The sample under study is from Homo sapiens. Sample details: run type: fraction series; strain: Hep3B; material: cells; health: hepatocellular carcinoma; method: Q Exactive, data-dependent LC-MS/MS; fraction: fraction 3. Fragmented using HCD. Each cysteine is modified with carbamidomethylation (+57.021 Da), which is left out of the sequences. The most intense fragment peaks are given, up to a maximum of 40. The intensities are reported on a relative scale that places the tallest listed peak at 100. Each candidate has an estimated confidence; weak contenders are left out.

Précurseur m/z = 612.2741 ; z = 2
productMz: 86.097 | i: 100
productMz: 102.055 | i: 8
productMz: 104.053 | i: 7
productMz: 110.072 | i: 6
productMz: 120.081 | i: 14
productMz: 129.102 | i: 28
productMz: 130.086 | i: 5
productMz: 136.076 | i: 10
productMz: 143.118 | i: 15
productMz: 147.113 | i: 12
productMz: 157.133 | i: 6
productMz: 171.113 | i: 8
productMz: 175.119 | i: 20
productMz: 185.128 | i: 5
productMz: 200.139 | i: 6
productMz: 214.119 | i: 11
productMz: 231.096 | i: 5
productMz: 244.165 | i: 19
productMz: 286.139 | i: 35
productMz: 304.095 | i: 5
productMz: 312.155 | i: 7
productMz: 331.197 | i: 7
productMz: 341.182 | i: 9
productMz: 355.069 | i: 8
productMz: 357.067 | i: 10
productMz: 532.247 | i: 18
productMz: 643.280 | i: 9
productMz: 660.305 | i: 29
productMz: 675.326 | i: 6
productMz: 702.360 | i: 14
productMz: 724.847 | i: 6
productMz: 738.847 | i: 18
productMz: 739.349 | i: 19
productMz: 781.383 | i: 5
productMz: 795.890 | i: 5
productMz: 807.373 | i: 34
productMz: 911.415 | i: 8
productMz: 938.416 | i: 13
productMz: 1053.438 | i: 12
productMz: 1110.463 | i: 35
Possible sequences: {"IGDMFQNQDR": "very likely, 90%"}
PTMs: none; Monoisotopic mass: 1222.5401 Da; Precursor mass error: -5.2 ppm; Matched intensity: 59%; Bonds covered: 7 of 9; From protein: Peptidyl-prolyl cis-trans isomerase FKBP10 (FKBP10, Q96AY3); Residues: 547-556; Stretches of unproven order: N7-D9
Peaks accounted for: [(175.119, "y1"), (532.247, "y4"), (660.305, "y5"), (807.373, "y6"), (938.416, "y7"), (1053.438, "y8"), (1110.463, "y9"), (171.113, "b2"), (286.139, "b3"), (643.280, "y5-NH3"), (143.118, "a2"), (304.095, "internal GDM"), (86.097, "immonium L/I"), (104.053, "immonium M"), (120.081, "immonium F")]